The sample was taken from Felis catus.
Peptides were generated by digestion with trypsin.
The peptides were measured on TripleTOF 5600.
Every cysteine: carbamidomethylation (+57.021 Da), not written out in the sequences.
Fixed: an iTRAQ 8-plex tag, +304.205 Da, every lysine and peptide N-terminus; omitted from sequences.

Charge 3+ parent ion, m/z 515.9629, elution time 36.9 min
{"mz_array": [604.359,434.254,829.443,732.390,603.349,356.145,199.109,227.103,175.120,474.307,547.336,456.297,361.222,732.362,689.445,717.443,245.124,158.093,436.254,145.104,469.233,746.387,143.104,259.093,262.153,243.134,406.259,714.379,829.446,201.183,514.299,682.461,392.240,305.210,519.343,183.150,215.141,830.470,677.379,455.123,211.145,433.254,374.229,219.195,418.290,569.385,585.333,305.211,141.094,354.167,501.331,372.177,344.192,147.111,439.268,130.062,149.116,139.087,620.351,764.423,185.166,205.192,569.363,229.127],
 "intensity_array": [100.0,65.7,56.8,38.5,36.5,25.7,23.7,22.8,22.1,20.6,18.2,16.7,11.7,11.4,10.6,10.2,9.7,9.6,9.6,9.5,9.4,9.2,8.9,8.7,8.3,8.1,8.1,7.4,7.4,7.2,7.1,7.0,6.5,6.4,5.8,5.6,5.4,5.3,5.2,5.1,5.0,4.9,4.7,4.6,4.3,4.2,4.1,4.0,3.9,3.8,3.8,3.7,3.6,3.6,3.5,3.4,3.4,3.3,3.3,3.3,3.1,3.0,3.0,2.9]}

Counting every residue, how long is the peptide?
Number of residues: 11.

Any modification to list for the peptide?
None to report.

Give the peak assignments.
ion	m/z
y1	175.120
y2	262.153
y3	361.222
y4	474.307
y5	603.349
y6	732.390
y7	829.443
b1	434.254
b2	547.336
b3	604.359
b4	717.443
y1-NH3	158.093
y2-NH3	245.124
y3-NH3	344.192
y4-H2O	456.297
y5-H2O	585.333
y6-H2O	714.379
a1	406.259
a2	519.343
LP-CO internal	183.150
PE-CO internal	199.109
LP internal	211.145
EL-CO internal	215.141
PE internal	227.103
EL internal	243.134
EE internal	259.093
EEL-H2O internal	354.167
PEE internal	356.145
EEL internal	372.177
LPEE internal	469.233
tag ion	305.211

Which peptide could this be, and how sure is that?
1) ELGLPEELVSR (confident, 99%)

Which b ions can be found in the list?
b1, b2, b3 and b4.